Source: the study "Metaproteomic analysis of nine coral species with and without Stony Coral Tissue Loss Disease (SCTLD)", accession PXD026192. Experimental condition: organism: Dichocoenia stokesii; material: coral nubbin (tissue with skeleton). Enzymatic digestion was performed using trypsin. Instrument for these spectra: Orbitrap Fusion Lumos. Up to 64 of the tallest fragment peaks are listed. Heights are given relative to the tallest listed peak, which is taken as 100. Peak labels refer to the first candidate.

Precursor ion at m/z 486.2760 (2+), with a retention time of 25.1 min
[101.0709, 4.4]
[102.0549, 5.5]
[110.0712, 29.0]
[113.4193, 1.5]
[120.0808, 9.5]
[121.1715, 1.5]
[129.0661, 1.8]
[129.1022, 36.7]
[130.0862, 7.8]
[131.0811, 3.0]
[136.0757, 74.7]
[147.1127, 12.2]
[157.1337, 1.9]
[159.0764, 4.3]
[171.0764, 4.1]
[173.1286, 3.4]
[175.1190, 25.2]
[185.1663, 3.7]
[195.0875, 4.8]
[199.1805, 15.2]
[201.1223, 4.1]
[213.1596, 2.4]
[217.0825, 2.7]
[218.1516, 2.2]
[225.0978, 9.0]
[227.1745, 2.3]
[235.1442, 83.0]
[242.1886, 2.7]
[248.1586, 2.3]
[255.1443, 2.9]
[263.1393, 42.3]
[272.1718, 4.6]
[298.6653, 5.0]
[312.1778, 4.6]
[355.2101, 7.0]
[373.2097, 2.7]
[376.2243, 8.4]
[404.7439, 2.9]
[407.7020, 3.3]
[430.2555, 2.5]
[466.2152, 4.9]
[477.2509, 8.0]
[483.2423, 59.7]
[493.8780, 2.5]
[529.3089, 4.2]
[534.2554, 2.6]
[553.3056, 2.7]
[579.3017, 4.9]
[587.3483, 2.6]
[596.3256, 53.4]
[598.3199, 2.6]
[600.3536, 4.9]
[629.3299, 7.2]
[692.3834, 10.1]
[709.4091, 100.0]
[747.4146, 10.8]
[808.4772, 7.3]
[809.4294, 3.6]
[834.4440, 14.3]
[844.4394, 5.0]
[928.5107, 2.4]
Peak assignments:
H immonium 110.0712
Y immonium 136.0757
y1 175.1190
int VI-28 185.1663
int II-28 199.1805
int VI 213.1596
int II 227.1745
a2 235.1442
b2 263.1393
y5^2 298.6653
y2 312.1778
y6^2 355.2101
b3 376.2243
y7^2 404.7439
y4-17 466.2152
y4 483.2423
y5-17 579.3017
y5 596.3256
y6-17 692.3834
y6 709.4091
y7 808.4772
Candidate: YVIIGNHR
Reliability: outside chance, 25%
Could also be: YVILGNHR (outside chance, 25%); YVLIGNHR (outside chance, 25%); YVLLGNHR (outside chance, 25%)
The sequence fits with Ile and with Leu.
Neutral mass: 970.537 Da